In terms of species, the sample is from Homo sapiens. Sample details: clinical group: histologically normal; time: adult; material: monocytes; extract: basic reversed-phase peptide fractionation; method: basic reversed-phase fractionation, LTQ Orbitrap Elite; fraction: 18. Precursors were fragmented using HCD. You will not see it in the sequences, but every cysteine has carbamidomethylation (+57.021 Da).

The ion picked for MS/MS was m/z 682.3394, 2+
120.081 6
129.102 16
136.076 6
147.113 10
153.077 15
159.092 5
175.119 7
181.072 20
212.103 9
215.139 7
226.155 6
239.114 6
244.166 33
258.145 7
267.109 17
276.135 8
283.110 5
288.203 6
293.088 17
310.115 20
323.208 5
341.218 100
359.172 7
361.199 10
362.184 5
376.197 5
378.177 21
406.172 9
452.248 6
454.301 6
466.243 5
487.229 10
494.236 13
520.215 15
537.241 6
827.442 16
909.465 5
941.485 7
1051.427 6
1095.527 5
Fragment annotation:
m/z 341.218: y3
m/z 244.166: y2
m/z 181.072: b1
m/z 310.115: b2
m/z 129.102: y1-H2O
m/z 827.442: y7
m/z 520.215: b4-NH3
m/z 153.077: a1
m/z 487.229: int. PNFQ
m/z 147.113: y1
m/z 212.103: int. NP
m/z 276.135: int. FQ
m/z 359.172: int. PNF
m/z 941.485: y8
m/z 537.241: b4
m/z 120.081: imm F
m/z 452.248: y4-NH3
m/z 226.155: y2-H2O
m/z 323.208: y3-H2O
Peptide candidates: {"[+43.0058]-HELNPNFQPPK": "99%"}
Chemical formula: C61H90N18O18
Calculated monoisotopic mass: 1362.6680 Da
Error: -2.8 ppm
Intensity explained: 65%
Bond coverage: 7 of 10
Source protein: Asparagine--tRNA ligase, cytoplasmic (NARS1, O43776)
Location: 375-385
Precursor neutral mass: 1362.664 Da